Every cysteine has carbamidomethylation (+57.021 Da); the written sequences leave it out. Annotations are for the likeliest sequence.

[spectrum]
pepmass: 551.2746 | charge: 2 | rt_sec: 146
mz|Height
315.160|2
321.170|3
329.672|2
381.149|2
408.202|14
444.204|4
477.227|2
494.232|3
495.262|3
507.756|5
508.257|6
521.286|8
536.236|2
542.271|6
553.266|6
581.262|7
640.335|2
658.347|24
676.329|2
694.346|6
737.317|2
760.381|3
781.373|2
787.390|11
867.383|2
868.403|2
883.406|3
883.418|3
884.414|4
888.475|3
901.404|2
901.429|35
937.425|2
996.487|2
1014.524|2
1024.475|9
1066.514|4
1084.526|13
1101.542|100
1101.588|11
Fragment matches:
m/z 315.16: b3
m/z 321.17: y6-NH3^2
m/z 329.67: y6^2
m/z 381.15: int NEH
m/z 408.20: y4
m/z 444.20: b4
m/z 494.23: int LNEH
m/z 507.76: y9^2
m/z 508.26: y9^2 iso1
m/z 521.29: y5
m/z 542.27: parent-H2O^2
m/z 553.27: a5
m/z 581.26: b5
m/z 640.34: y6-H2O
m/z 658.35: y6
m/z 676.33: b6-H2O
m/z 694.35: b6
m/z 781.37: b7
m/z 787.39: y7
m/z 868.40: b8
m/z 883.42: y8-H2O
m/z 884.41: y8-NH3
m/z 901.43: y8
m/z 937.43: b9-H2O
m/z 996.49: y9-H2O
m/z 1014.52: y9
m/z 1101.54: parent
Possible identities:
* SLNEHLSSSK, very high
Molecular formula: C45H76N14O18; Precursor mass error: -10.5 ppm; Bond coverage: 8 of 9; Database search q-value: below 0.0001; Residues whose order the peaks leave open: S9-K10

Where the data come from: Cleavage enzyme: trypsin.